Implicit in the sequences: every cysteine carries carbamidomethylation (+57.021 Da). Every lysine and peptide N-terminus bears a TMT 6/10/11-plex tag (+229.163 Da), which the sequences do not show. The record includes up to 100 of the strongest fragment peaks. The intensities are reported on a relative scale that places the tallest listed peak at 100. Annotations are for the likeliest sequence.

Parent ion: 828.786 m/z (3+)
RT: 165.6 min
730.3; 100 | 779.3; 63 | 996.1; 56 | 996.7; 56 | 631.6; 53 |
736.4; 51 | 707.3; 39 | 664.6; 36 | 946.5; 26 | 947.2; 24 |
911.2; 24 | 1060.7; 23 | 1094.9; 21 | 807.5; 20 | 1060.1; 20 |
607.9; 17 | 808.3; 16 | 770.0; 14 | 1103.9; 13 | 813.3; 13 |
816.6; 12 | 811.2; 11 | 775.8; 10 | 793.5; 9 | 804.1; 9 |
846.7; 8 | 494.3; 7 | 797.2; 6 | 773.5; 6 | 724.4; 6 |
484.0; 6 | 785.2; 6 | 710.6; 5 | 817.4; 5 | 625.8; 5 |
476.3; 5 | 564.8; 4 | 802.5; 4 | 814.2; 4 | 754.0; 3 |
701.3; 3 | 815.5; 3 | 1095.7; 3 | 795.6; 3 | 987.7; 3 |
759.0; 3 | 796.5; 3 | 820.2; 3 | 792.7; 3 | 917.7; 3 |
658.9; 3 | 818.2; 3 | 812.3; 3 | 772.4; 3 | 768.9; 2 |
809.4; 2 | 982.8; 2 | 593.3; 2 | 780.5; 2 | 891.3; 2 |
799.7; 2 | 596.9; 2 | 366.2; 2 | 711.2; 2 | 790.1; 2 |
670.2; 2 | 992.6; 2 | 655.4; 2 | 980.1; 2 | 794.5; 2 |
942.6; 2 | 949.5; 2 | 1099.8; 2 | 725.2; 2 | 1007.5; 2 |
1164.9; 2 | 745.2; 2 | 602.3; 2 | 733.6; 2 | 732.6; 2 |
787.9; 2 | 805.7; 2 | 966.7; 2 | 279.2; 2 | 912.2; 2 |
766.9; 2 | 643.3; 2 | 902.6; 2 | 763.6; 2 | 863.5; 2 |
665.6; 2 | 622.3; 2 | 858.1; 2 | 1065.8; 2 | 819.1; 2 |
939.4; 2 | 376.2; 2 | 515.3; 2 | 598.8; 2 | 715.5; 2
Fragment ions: 366.2 is y3 | 494.3 is y4 | 593.3 is y5 | 793.5 is y7 | 724.4 is b2 | 754.0 is b9^2 | 811.2 is b10^2 | 846.7 is b11^2 | 911.2 is b12^2 | 607.9 is b12^3 | 946.5 is b13^2 | 631.6 is b13^3 | 996.1 is b14^2 | 1060.1 is b15^2 | 707.3 is b15^3 | 1103.9 is b16^2 | 736.4 is b16^3 | 476.3 is y4-H2O | 1094.9 is b16-H2O^2 | 664.6 is y6 or b14^3 | 794.5 is y7 iso1
Best hit: KHLEPENLSNAEAVQSFL (99%)
PTMs: only the fixed ones; Elemental formula: C105[13C]8H180N26[15N]2O34; Explained intensity: 44%; Bond coverage: 9 of 17; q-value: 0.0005; Protein: Microsomal triglyceride transfer protein large subunit (Mttp, D4A1W8); Protein positions: 313-330; Protein's organism: Rattus norvegicus; Peptide ends: one end was not made by the enzyme

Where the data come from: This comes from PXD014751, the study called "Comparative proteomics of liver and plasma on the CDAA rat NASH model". organism=Rattus norvegicus. The sample: strain: Han Wistar (RjHan:WI); time: 12 weeks on diet; diet: CDAA and CSAA animals mixed in one TMT plex. Cleaved with trypsin. For these measurements the instrument was Orbitrap Fusion Lumos and fragmentation was done by CID. MS2 resolution: low (0.5 m/z tolerance).